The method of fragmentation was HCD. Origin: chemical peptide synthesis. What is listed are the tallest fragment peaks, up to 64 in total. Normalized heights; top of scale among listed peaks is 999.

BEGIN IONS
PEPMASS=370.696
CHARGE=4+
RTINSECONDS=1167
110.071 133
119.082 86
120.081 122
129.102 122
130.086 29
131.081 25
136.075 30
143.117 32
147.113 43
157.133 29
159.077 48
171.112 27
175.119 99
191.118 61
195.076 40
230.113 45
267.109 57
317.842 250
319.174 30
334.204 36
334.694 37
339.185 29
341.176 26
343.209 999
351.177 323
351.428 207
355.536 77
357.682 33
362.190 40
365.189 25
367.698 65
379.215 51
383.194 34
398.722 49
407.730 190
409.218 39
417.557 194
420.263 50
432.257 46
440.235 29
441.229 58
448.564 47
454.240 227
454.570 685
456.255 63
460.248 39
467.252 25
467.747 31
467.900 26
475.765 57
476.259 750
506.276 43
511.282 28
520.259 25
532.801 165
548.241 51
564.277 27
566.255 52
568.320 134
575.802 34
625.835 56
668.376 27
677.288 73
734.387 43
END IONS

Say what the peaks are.
175.12: y1 +R
432.26: y4 +GLS
343.21: y6++ +PR
407.73: y7++ +E
476.26: y8++ +H
317.84: y8+++
532.80: y9++ +I
355.54: y9+++
568.32: y10++ +A
379.22: y10+++
625.84: y11++ +D
417.56: y11+++
460.25: y12+++ +Q
230.11: b2 +TQ
334.20: y6-H2O++
334.69: y6-NH3++
398.72: y7-H2O++
467.25: y8-H2O++
467.75: y8-NH3++
143.12: int(GL-CO)
171.11: int(GL)
267.11: int(HE)
520.26: int(HEPR)
110.07: immonium H

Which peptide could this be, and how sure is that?
TQDAIHEPRGLSR (very strong)

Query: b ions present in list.
b2.